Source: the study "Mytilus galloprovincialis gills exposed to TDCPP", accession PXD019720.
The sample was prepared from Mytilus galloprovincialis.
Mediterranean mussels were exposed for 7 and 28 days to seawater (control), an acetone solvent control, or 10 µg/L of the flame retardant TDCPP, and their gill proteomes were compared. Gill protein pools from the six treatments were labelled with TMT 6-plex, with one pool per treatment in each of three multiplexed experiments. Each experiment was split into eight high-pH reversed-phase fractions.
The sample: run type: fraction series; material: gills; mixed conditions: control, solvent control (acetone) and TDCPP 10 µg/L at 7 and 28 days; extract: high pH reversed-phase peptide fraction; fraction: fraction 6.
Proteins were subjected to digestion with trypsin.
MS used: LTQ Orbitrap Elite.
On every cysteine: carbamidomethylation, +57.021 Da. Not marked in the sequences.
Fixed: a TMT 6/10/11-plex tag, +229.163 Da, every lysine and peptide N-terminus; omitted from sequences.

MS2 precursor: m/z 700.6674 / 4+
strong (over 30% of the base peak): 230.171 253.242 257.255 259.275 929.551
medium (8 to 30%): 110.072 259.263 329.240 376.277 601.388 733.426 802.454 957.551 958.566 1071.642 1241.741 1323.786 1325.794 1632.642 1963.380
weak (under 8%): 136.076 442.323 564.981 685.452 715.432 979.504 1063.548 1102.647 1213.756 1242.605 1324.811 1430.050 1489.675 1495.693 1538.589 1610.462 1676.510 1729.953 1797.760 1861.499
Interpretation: IGSSIDCKPPKPVVEEK
ID confidence: 90%
Close rivals: none
Mods: only the fixed ones | Calculated mass: 2798.6387 Da | Intensity explained: 25% | Bond coverage: 4 of 16 | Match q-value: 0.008 | From protein: Maestro heat-like repeat-containing protein family member 1 (MGAL_10B034586, A0A8B6GHN6) | Location: 853-869
Fragment matches: intact tag = 230.17; y1 = 376.28; y4-H2O = 715.43; y4 = 733.43; b6 = 802.45; y6 = 929.55